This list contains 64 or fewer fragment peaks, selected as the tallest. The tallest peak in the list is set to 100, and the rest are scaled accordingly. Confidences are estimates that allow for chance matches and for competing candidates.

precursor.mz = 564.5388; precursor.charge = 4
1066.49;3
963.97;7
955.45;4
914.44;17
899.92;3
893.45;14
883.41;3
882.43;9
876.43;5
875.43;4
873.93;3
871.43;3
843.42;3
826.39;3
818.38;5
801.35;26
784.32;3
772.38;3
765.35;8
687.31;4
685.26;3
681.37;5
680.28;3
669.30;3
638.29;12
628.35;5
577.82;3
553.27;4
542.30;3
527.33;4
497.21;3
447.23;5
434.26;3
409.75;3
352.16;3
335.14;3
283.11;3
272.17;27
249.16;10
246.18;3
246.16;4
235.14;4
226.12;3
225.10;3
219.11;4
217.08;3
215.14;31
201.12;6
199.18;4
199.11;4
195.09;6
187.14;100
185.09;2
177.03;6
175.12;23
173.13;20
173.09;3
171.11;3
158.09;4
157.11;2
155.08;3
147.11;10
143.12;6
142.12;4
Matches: {"ENSREALAETASESPRPALAR": "fairly high, 90%"}
Modified residues: none | Elemental formula: C92H155N31O35 | Monoisotopic mass: 2254.1302 Da | Mass error: -1.8 ppm | Share of listed intensity explained: 12% | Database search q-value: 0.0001 | Protein: Na(+)/H(+) exchange regulatory cofactor NHE-RF (NHERF1, F7C1X7) | Location: 295-315 | Species: Equus caballus | Observed mass: 2254.126 Da
Fragment annotation: 175.12 [y1], 628.35 [y12++], 158.09 [y1-NH3], 687.31 [b6], 246.16 [y2], 527.33 [y5], 871.43 [b8], 542.30 [y10++], 434.26 [y8++], 577.82 [y11++], 669.30 [b6-H2O], 157.11 [y1-H2O]

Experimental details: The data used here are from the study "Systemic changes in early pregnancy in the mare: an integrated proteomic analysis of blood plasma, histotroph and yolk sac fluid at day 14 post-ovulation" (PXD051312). organism=Equus caballus. Proteolysis: trypsin. The peptide ions were fragmented by HCD.